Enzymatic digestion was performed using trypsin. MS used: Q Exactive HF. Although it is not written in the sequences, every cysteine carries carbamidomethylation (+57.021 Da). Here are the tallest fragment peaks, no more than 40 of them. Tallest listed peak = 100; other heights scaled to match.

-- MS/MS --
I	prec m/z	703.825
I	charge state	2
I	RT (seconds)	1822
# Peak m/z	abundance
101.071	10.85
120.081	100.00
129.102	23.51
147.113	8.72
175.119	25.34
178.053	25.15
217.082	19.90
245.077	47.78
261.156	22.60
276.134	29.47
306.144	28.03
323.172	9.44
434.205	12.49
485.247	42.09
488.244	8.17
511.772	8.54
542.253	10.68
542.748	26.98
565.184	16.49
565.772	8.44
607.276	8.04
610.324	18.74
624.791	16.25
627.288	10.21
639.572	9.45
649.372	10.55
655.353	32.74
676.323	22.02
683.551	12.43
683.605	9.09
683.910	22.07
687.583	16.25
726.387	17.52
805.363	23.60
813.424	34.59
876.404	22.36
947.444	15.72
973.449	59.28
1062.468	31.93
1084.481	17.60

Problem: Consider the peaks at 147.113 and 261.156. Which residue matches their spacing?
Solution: The gap comes to 114.043. The residue that fits is asparagine (N), residue mass 114.043.

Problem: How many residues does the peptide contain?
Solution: Length: 13 residues.

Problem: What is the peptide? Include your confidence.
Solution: TGFQCSAGISHNK
Probability: 0.99

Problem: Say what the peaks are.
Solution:
101.071	immonium Q
120.081	immonium F
129.102	y1-18
147.113	y1
261.156	y2
276.134	internal FQ
306.144	b3
434.205	b4
485.247	y4
542.253	y10-18^2+
542.748	y10-17^2+
624.791	y11^2+
655.353	y6
726.387	y7
813.424	y8
973.449	y9
1084.481	y10-17

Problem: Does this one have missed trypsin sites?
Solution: None present.

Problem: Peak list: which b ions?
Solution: b3 and b4.

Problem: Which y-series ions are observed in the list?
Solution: y1, y2, y4, y6, y7, y8, y9 and y11.

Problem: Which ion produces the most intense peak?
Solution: m/z 120.081 is labelled immonium F, which refers to the immonium ion of phenylalanine.